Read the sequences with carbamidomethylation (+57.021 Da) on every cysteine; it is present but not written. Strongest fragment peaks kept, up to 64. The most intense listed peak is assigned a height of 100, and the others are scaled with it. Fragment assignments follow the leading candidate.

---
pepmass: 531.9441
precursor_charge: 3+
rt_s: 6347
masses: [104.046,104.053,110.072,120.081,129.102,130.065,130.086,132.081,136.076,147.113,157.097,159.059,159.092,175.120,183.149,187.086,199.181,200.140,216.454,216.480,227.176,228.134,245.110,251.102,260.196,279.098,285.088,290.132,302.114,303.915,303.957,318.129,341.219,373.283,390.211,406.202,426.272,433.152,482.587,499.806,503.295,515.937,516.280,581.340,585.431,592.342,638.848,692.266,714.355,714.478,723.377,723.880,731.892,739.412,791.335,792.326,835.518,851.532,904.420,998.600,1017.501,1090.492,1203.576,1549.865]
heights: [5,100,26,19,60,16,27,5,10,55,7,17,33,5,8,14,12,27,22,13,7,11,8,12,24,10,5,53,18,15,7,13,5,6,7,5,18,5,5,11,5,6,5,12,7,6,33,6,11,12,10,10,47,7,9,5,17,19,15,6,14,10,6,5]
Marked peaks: y1+ (147.113), y2+ (260.196), y3+ (373.283), y5+ (585.431), y6+ (714.478), y7+ (851.532), y7++ (426.272), y8+ (998.600), y8++ (499.806), y9++ (581.340), y10++ (638.848), y11++ (731.892), b2+ (318.129), b3+ (433.152), y1-H2O+ (129.102), y1-NH3+ (130.086), y11-NH3++ (723.377), a2+ (290.132), int. LL-CO (199.181), int. LL (227.176), int. DY-CO (251.102), int. DY (279.098), int. WD (302.114), imm M (104.053), imm H (110.072), imm F (120.081), imm Y (136.076), imm W (159.092), y11-NH3++ M+1 (723.880)
Putative peptide: MWDYFHEVLLIK 99%
Chemical formula: C78H112N16O18S
Mass error: +2.7 ppm
Explained intensity: 67%
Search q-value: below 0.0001
Protein match: Ectonucleotide pyrophosphatase/phosphodiesterase family member 3 (Enpp3, Q6DYE8)
Location: 723-734
Protein's organism: Mus musculus
Measured neutral mass: 1592.810 Da

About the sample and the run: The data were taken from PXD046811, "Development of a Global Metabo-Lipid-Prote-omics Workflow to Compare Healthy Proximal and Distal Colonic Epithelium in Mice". Origin (species): Mus musculus. Sample conditions: genotype: wild type; health: healthy. The sample was digested using trypsin. These are HCD spectra acquired on Q Exactive HF-X.